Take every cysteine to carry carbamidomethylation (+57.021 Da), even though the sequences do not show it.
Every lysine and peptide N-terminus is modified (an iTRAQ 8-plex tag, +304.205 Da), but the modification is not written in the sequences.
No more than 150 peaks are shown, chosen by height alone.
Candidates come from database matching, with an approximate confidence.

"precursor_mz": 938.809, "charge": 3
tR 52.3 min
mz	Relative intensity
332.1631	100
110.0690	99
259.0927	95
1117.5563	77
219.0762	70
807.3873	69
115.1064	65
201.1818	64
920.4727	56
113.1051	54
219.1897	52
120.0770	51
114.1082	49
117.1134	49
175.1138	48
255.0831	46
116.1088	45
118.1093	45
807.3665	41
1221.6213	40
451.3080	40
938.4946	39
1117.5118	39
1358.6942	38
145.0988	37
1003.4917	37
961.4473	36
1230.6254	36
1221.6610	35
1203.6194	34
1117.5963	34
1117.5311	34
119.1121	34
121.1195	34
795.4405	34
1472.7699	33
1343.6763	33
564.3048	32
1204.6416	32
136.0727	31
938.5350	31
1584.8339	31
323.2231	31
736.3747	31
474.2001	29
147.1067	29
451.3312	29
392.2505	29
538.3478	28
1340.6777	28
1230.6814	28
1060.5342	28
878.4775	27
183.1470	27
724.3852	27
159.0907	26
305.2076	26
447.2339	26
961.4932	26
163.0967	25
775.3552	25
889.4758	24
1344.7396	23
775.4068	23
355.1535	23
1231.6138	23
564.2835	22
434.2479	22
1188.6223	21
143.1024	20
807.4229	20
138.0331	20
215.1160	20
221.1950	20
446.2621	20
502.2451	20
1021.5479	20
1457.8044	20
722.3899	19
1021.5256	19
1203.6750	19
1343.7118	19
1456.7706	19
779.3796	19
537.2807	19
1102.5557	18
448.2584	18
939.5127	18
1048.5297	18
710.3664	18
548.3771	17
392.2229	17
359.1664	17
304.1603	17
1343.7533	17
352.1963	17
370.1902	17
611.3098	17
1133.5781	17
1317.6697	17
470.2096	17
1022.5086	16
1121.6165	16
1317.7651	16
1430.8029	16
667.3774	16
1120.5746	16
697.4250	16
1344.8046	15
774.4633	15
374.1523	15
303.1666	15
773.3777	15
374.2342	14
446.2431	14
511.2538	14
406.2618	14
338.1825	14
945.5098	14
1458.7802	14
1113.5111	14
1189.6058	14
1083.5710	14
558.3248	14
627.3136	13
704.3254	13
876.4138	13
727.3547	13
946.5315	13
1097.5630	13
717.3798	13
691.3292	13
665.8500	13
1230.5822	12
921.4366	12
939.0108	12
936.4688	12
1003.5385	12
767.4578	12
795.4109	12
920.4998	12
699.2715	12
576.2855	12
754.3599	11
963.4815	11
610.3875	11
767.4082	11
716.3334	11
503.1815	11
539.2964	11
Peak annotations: immonium H 110.0690, tag reporter 113.1051, tag reporter 114.1082, tag reporter 115.1064, tag reporter 116.1088, tag reporter 117.1134, tag reporter 118.1093, tag reporter 119.1121, tag reporter 121.1195, immonium W 159.0907, y2-NH3 215.1160, int VTH 338.1825, int THL 352.1963, b1 392.2505, y5 447.2339, b3 564.2835, y7 704.3254, b12²⁺ 736.3747, y8 775.3552, a6 779.3796, b6 807.3873, b7 920.4727, y9 961.4473, b8-H2O 1003.4917, b8 1021.5256, y10 1060.5342, y21²⁺ 1097.5630, b9-H2O 1102.5557, y11 1117.5311, y22-NH3²⁺ 1117.5963, b9 1120.5746, b10-H2O 1203.6194, b21-NH3²⁺ 1204.6416, b10 1221.6213, y12 1230.6254, b11-H2O 1340.6777, y13 1343.7118, b11 1358.6942, y14 1456.7706, b13 1584.8339
Possible peptides:
- SGDGGEITVTHLLLGVWAQEGSAGR - very high
Calculated mass: 2813.4615 Da | Intensity explained: 34%

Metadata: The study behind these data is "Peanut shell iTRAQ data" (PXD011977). Source organism: Arachis hypogaea. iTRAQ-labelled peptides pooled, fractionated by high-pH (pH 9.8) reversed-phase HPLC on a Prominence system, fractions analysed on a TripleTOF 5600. Conditions of this sample: run type: fraction series; material: shell; extract: high-pH reversed-phase peptide fraction; itraq channels: mixed treatment conditions. Protease for the digest: trypsin. Instrument used: TripleTOF 5600.